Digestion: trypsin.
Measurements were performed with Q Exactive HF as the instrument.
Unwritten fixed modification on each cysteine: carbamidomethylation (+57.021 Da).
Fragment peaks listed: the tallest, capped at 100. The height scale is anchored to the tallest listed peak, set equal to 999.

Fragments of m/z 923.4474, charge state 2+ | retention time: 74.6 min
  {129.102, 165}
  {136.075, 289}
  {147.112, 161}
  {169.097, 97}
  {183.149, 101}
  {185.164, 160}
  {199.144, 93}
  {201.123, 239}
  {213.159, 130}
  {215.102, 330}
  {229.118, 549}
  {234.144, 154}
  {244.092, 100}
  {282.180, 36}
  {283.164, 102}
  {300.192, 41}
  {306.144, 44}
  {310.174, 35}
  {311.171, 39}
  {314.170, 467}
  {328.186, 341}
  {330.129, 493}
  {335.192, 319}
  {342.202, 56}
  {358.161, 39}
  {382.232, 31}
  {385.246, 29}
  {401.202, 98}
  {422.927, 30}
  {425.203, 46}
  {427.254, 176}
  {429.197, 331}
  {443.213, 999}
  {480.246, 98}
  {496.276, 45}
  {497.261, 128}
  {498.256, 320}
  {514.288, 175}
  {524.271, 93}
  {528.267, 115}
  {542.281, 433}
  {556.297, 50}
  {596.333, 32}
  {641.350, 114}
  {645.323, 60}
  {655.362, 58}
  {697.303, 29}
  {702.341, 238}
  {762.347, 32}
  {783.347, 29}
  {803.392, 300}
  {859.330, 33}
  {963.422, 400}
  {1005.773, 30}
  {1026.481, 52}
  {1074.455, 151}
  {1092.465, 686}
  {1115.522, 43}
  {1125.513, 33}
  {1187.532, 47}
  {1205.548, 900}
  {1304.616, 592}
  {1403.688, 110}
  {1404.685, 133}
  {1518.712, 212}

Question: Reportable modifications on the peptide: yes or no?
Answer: No, there is none to report.

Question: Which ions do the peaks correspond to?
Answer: 147.11 (y1) | 234.14 (y2) | 335.19 (y3) | 498.26 (y4) | 645.32 (y5) | 702.34 (y6) | 803.39 (y7) | 963.42 (y8) | 1092.47 (y9) | 1205.55 (y10) | 1304.62 (y11) | 1403.69 (y12) | 1518.71 (y13) | 229.12 (b2) | 328.19 (b3) | 443.21 (b4) | 542.28 (b5) | 641.35 (b6) | 129.10 (y1-H2O) | 480.25 (y4-H2O) | 1074.46 (y9-H2O) | 1187.53 (y10-H2O) | 310.17 (b3-H2O) | 425.20 (b4-H2O) | 524.27 (b5-H2O) | 201.12 (a2) | 300.19 (a3) | 514.29 (a5) | 185.16 (internal VL-CO) | 199.14 (internal VV) | 213.16 (internal VL) | 215.10 (internal DV) | 306.14 (internal TGF) | 314.17 (internal VDV) | 330.13 (internal DVD) | 342.20 (internal VLE) | 427.25 (internal DVVL) | 429.20 (internal DVDV) | 136.08 (Imm-Y) | 1404.69 (y12 isotope)

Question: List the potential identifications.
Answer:
1. LDVDVVLECTGFYTSK, 99%